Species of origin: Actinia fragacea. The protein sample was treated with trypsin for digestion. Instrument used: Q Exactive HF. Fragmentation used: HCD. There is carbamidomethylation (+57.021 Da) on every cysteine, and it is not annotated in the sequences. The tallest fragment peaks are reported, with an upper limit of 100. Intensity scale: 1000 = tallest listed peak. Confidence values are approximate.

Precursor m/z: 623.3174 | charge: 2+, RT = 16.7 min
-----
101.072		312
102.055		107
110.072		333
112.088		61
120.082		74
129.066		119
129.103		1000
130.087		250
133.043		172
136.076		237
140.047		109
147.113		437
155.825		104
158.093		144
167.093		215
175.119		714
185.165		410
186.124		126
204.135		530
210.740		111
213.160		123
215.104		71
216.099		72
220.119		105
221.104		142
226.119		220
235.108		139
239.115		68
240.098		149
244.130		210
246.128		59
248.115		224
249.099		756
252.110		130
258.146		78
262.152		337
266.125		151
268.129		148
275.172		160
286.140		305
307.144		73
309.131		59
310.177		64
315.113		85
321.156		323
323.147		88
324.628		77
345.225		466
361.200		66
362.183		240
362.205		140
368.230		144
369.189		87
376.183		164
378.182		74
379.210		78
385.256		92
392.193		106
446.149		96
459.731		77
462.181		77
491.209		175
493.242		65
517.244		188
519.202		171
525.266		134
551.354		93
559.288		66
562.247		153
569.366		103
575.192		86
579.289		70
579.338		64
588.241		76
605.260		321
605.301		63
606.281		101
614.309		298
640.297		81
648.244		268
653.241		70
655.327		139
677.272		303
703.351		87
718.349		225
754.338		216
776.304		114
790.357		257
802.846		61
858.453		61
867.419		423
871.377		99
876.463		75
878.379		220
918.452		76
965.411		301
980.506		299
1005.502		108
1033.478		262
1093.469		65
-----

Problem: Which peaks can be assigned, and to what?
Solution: y1 +K (147.113) | y2 +G (204.135) | y4 +GD (376.183) | y5 +N[+0.9840] (491.209) | y6 +A (562.247) | y7 +D (677.272) | y8 +I (790.357) | y9 +K (918.452) | y9²⁺ (459.731) | y10 +D (1033.478) | y10²⁺ (517.244) | b2 +LV (213.160) | b5 +DKI (569.366) | y1-H2O (129.103) | y1-NH3 (130.087) | y2-H2O (186.124) | b3-H2O (310.177) | b5-H2O (551.354) | a2 (185.165) | precursor-H2O²⁺ (614.309)

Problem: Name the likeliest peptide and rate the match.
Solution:
#1 LVDKIDAN[+0.9840]GDGK - highly likely

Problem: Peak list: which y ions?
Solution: y1, y2, y4, y5, y6, y7, y8, y9 and y10.

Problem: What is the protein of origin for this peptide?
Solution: Reticulocalbin-3 (LOC116296008, A0A6P8HWS6, Actinia tenebrosa), residues 79 to 90.